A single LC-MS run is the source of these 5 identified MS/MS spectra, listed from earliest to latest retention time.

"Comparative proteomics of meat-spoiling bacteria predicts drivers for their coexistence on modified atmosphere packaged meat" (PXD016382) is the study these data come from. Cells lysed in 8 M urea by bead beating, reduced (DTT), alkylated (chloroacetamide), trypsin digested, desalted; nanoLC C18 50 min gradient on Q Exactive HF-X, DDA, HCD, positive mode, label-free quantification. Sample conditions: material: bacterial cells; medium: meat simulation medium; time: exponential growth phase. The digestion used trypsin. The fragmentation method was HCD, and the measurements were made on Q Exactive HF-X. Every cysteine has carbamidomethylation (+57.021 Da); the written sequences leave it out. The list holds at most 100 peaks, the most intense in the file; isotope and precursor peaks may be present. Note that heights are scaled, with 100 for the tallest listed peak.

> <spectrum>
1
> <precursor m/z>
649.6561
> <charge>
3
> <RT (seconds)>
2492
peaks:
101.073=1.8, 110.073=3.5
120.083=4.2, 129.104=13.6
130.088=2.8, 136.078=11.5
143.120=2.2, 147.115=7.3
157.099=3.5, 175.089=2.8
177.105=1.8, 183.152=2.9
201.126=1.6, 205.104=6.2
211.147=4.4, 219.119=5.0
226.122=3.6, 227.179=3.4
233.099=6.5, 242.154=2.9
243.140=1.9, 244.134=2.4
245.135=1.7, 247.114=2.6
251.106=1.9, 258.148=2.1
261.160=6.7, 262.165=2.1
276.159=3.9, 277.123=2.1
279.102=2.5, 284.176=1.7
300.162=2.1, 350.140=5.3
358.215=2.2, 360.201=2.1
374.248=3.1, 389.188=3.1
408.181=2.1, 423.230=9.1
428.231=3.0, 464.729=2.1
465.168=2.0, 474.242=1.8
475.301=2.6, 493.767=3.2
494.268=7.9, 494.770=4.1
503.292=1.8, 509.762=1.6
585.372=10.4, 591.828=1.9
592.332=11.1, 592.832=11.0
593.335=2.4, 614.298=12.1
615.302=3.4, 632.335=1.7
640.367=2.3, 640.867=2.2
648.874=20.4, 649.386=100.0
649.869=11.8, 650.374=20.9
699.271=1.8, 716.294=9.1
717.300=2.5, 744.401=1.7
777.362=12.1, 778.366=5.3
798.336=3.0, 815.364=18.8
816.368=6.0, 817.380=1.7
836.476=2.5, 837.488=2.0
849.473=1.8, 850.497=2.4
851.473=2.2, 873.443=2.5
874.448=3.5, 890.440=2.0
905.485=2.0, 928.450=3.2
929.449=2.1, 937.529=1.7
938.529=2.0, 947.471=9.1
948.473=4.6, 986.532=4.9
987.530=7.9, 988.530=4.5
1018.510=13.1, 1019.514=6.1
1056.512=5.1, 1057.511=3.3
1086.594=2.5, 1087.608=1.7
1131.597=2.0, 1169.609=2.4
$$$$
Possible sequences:
#1 KNEDDNVIAGLYGEGSHK isolated at M+1 (confidence 99%)
Formula: C82H128N24O31
Share of listed intensity explained: 34%
Bond coverage: 10 of 17
Precursor neutral mass: 1945.946 Da (M+1 peak)
Ions assigned:
| m/z | ion |
|---|---|
| 147.12 | y1 +K |
| 284.18 | y2 +H |
| 428.23 | y4 +GS |
| 614.30 | y6 +GE |
| 777.36 | y7 +Y |
| 389.19 | y7++ |
| 947.47 | y9 +GL |
| 474.24 | y9++ |
| 1018.51 | y10 +A |
| 509.76 | y10++ |
| 1131.60 | y11 +I |
| 716.29 | b6 |
| 815.36 | b7 +V |
| 408.18 | b7++ |
| 928.45 | b8 +I |
| 464.73 | b8++ |
| 1056.51 | b10 +AG |
| 129.10 | y1-H2O |
| 130.09 | y1-NH3 |
| 177.11 | y3-H2O++ |
| 226.12 | b2-NH3 |
| 699.27 | b6-NH3 |
| 350.14 | b6-NH3++ |
| 798.34 | b7-NH3 |
| 242.15 | internal IAG |
| 110.07 | immonium H |
| 136.08 | immonium Y |
| 615.30 | y6 M+1 |
| 717.30 | b6 M+1 |
| 778.37 | y7 M+1 |
| 816.37 | b7 M+1 |
| 929.45 | b8 M+1 |
| 948.47 | y9 M+1 |
| 1019.51 | y10 M+1 |
| 1057.51 | b10 M+1 |

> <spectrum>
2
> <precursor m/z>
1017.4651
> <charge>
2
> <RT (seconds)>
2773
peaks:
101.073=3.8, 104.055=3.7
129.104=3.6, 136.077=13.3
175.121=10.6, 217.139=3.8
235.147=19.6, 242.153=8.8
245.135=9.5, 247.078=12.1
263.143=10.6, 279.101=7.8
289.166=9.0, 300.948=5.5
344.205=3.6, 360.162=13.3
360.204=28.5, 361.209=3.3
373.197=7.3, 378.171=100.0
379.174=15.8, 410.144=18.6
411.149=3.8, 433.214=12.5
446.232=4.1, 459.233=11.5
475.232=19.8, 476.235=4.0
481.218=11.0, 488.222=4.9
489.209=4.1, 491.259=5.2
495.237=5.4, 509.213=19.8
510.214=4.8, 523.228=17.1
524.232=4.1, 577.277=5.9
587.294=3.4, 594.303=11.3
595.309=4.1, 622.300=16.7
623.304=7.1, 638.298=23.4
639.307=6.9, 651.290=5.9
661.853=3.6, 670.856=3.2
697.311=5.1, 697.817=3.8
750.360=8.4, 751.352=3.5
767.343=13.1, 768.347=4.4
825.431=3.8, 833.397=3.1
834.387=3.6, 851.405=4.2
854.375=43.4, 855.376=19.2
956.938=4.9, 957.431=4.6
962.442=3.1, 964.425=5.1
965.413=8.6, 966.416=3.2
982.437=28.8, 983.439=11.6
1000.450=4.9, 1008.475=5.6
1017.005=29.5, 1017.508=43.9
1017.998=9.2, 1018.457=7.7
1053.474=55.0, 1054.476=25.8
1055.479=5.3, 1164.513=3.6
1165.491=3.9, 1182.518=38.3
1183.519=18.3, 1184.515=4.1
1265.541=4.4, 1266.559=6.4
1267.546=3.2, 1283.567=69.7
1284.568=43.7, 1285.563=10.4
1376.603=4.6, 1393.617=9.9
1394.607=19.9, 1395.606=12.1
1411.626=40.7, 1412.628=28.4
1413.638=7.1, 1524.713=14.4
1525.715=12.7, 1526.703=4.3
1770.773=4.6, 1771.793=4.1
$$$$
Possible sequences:
#1 VYDMLQTEAQSEYDANR isolated at M+1 (confidence 99%)
Formula: C85H129N23O33S
Share of listed intensity explained: 82%
Bond coverage: 15 of 16
Precursor neutral mass: 2032.916 Da (M+1 peak)
Ions assigned:
| m/z | ion |
|---|---|
| 175.12 | y1 +R |
| 289.17 | y2 +N |
| 360.20 | y3 +A |
| 475.23 | y4 +D |
| 638.30 | y5 +Y |
| 767.34 | y6 +E |
| 854.38 | y7 +S |
| 982.44 | y8 +Q |
| 1053.47 | y9 +A |
| 1182.52 | y10 +E |
| 1283.57 | y11 +T |
| 1411.63 | y12 +Q |
| 1524.71 | y13 +L |
| 1770.77 | y15 +DM |
| 263.14 | b2 +VY |
| 378.17 | b3 +D |
| 509.21 | b4 +M |
| 622.30 | b5 +L |
| 750.36 | b6 +Q |
| 851.41 | b7 +T |
| 964.43 | y8-H2O |
| 965.41 | y8-NH3 |
| 1164.51 | y10-H2O |
| 1165.49 | y10-NH3 |
| 1393.62 | y12-H2O |
| 1394.61 | y12-NH3 |
| 697.31 | y12-H2O++ |
| 245.14 | b2-H2O |
| 360.16 | b3-H2O |
| 833.40 | b7-H2O |
| 834.39 | b7-NH3 |
| 962.44 | b8-H2O |
| 235.15 | a2 |
| 481.22 | a4 |
| 594.30 | a5 |
| 242.15 | internal LQ |
| 247.08 | internal DM |
| 279.10 | internal YD |
| 373.20 | internal MLQ |
| 410.14 | internal YDM |
| 488.22 | internal DMLQ |
| 523.23 | internal YDML |
| 101.07 | immonium Q |
| 104.06 | immonium M |
| 136.08 | immonium Y |
| 361.21 | y3 M+1 |
| 379.17 | b3 M+1 |
| 411.15 | internal YDM M+1 |
| 476.24 | y4 M+1 |
| 510.21 | b4 M+1 |
| 524.23 | internal YDML M+1 |
| 595.31 | a5 M+1 |
| 623.30 | b5 M+1 |
| 697.82 | y12-H2O++ M+1 |
| 768.35 | y6 M+1 |
| 855.38 | y7 M+1 |
| 966.42 | y8-NH3 M+1 |
| 983.44 | y8 M+1 |
| 1054.48 | y9 M+1 |
| 1055.48 | y9 M+2 |
| 1183.52 | y10 M+1 |
| 1184.52 | y10 M+2 |
| 1284.57 | y11 M+1 |
| 1285.56 | y11 M+2 |
| 1395.61 | y12-NH3 M+1 |
| 1412.63 | y12 M+1 |
| 1413.64 | y12 M+2 |
| 1525.72 | y13 M+1 |

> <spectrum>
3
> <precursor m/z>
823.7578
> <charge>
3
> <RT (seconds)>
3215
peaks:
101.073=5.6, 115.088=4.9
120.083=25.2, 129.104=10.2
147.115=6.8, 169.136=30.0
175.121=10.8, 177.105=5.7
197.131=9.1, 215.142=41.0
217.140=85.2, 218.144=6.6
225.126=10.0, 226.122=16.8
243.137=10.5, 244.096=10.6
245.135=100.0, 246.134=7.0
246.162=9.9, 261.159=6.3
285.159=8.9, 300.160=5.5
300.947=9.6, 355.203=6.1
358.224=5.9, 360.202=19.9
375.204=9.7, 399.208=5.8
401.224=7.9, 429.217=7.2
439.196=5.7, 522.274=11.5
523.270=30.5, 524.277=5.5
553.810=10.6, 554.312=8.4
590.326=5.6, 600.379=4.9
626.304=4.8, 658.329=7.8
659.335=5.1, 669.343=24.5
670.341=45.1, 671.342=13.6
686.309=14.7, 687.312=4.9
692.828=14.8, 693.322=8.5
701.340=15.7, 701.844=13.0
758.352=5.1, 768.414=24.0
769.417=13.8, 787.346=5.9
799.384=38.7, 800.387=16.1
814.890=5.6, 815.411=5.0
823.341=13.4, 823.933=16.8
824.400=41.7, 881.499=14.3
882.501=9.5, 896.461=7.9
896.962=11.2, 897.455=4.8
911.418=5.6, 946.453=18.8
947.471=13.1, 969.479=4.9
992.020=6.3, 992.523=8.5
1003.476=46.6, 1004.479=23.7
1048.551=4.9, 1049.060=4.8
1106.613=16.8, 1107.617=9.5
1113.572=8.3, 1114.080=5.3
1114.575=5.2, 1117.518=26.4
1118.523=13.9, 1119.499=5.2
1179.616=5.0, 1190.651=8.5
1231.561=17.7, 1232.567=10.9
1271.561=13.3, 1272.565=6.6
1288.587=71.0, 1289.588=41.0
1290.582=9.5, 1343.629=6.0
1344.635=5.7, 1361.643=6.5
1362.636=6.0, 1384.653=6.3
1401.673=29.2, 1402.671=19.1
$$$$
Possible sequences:
#1 ELGFQTPEKSEDPQIVFFNNK isolated at M+2 (confidence 99%)
Formula: C112H167N27O36
Share of listed intensity explained: 29%
Bond coverage: 11 of 20
Precursor neutral mass: 2468.252 Da (M+2 peak)
Ions assigned:
| m/z | ion |
|---|---|
| 147.12 | y1 +K |
| 261.16 | y2 +N |
| 375.20 | y3 +N |
| 522.27 | y4 +F |
| 669.34 | y5 +F |
| 768.41 | y6 +V |
| 881.50 | y7 +I |
| 1106.61 | y9 +PQ |
| 553.81 | y9++ |
| 896.46 | y15++ |
| 243.14 | b2 +EL |
| 300.16 | b3 +G |
| 1361.64 | b12 |
| 129.10 | y1-H2O |
| 225.13 | b2-H2O |
| 429.22 | b4-H2O |
| 658.33 | b6-H2O |
| 1343.63 | b12-H2O |
| 215.14 | a2 |
| 355.20 | internal PEK |
| 686.31 | internal PEKSED |
| 101.07 | immonium Q |
| 120.08 | immonium F |
| 554.31 | y9++ M+1 |
| 659.34 | b6-H2O M+1 |
| 670.34 | y5 M+1 |
| 671.34 | y5 M+2 |
| 687.31 | internal PEKSED M+1 |
| 769.42 | y6 M+1 |
| 882.50 | y7 M+1 |
| 896.96 | y15++ M+1 |
| 897.46 | y15++ M+2 |
| 1107.62 | y9 M+1 |
| 1344.64 | b12-H2O M+1 |
| 1362.64 | b12 M+1 |

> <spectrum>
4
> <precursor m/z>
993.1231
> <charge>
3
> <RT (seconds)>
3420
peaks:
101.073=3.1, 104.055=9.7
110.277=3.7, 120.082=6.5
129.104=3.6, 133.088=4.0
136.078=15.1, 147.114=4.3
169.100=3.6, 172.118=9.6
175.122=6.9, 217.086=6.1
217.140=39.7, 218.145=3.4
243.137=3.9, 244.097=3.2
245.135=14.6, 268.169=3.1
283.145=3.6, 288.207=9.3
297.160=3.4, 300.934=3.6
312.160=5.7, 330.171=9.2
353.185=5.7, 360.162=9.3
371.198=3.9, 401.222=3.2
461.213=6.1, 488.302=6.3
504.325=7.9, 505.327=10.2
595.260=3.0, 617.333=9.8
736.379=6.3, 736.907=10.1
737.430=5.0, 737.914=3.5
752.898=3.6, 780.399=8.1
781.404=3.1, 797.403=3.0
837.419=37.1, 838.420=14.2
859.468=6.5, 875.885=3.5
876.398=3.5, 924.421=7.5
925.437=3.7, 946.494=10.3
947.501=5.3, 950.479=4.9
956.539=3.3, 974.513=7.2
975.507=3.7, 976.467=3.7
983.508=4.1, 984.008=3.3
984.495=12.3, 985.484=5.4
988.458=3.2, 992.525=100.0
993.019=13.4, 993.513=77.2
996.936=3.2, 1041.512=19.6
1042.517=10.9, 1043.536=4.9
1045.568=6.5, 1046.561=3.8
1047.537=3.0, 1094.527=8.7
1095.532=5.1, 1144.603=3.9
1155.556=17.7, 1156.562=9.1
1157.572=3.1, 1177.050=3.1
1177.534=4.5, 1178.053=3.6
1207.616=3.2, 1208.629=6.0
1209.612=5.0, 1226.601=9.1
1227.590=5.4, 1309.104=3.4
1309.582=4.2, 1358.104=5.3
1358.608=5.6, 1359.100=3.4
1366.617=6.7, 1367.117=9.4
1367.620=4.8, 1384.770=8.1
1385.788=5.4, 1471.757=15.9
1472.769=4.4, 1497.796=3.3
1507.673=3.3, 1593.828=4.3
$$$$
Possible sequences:
#1 MLDTYDQLQHDFNEANGFGYEAEIR isolated at M+1 (confidence 99%)
Formula: C130H186N34O45S
Share of listed intensity explained: 42%
Bond coverage: 14 of 24
Precursor neutral mass: 2976.347 Da (M+1 peak)
Ions assigned:
| m/z | ion |
|---|---|
| 175.12 | y1 +R |
| 288.21 | y2 +I |
| 617.33 | y5 +EAE |
| 780.40 | y6 +Y |
| 837.42 | y7 +G |
| 984.50 | y8 +F |
| 1041.51 | y9 +G |
| 1155.56 | y10 +N |
| 1226.60 | y11 +A |
| 1177.05 | y20++ |
| 1309.10 | y22++ +TY |
| 1366.62 | y23++ +D |
| 245.14 | b2 +ML |
| 360.16 | b3 +D |
| 461.21 | b4 +T |
| 1507.67 | b12 |
| 875.89 | b14++ +NE |
| 996.94 | b17++ +ANG |
| 1358.10 | y23-NH3++ |
| 217.14 | a2 |
| 217.09 | internal DT |
| 243.14 | internal EI |
| 244.10 | internal DQ |
| 312.16 | internal LDT-H2O |
| 330.17 | internal LDT |
| 101.07 | immonium Q |
| 104.06 | immonium M |
| 120.08 | immonium F |
| 136.08 | immonium Y |
| 218.15 | a2 M+1 |
| 781.40 | y6 M+1 |
| 838.42 | y7 M+1 |
| 1042.52 | y9 M+1 |
| 1156.56 | y10 M+1 |
| 1157.57 | y10 M+2 |
| 1358.61 | y23-NH3++ M+1 |
| 1359.10 | y23-NH3++ M+2 |
| 1367.12 | y23++ M+1 |
| 1367.62 | y23++ M+2 |

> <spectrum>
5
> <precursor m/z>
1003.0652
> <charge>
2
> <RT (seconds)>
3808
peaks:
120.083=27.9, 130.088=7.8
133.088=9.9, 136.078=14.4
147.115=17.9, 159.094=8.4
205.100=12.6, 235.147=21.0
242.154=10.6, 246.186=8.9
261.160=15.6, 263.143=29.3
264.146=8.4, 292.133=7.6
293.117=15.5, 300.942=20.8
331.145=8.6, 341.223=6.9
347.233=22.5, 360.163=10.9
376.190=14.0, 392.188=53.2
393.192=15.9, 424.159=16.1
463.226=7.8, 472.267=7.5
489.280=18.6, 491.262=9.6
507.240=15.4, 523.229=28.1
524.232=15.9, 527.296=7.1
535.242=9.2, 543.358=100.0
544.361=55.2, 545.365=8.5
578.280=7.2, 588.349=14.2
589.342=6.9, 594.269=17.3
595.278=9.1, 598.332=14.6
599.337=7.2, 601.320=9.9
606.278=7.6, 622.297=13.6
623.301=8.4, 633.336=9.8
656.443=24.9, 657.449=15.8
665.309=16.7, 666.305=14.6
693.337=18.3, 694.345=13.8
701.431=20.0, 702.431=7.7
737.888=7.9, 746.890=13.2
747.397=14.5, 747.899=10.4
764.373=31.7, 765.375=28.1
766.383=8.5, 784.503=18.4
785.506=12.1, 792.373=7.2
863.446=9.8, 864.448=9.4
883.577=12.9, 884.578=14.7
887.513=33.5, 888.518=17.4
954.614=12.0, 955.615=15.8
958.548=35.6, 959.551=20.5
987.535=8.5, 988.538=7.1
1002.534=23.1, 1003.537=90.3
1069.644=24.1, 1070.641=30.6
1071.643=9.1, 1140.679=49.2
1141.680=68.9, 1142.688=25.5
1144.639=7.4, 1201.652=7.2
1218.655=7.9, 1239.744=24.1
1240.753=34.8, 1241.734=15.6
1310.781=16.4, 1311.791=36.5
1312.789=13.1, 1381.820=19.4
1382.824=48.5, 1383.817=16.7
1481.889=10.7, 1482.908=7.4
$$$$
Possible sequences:
#1 VYEMVAAVADAVQLPVTVK isolated at M+2 (confidence 99%)
Formula: C91H151N21O27S
Share of listed intensity explained: 61%
Bond coverage: 16 of 18
Precursor neutral mass: 2004.116 Da (M+2 peak)
Ions assigned:
| m/z | ion |
|---|---|
| 147.12 | y1 +K |
| 246.19 | y2 +V |
| 347.23 | y3 +T |
| 543.36 | y5 +PV |
| 656.44 | y6 +L |
| 784.50 | y7 +Q |
| 883.58 | y8 +V |
| 954.61 | y9 +A |
| 1069.64 | y10 +D |
| 1140.68 | y11 +A |
| 1239.74 | y12 +V |
| 1310.78 | y13 +A |
| 1381.82 | y14 +A |
| 263.14 | b2 +VY |
| 392.19 | b3 +E |
| 523.23 | b4 +M |
| 622.30 | b5 +V |
| 693.34 | b6 +A |
| 764.37 | b7 +A |
| 863.45 | b8 +V |
| 130.09 | y1-NH3 |
| 235.15 | a2 |
| 242.15 | internal VAA |
| 341.22 | internal VQL |
| 360.16 | internal EMV |
| 424.16 | internal YEM |
| 136.08 | immonium Y |
| 264.15 | b2 M+1 |
| 393.19 | b3 M+1 |
| 524.23 | b4 M+1 |
| 544.36 | y5 M+1 |
| 545.37 | y5 M+2 |
| 623.30 | b5 M+1 |
| 657.45 | y6 M+1 |
| 694.35 | b6 M+1 |
| 765.38 | b7 M+1 |
| 766.38 | b7 M+2 |
| 785.51 | y7 M+1 |
| 864.45 | b8 M+1 |
| 884.58 | y8 M+1 |
| 955.62 | y9 M+1 |
| 1070.64 | y10 M+1 |
| 1071.64 | y10 M+2 |
| 1141.68 | y11 M+1 |
| 1142.69 | y11 M+2 |
| 1240.75 | y12 M+1 |
| 1311.79 | y13 M+1 |
| 1312.79 | y13 M+2 |
| 1382.82 | y14 M+1 |
| 1383.82 | y14 M+2 |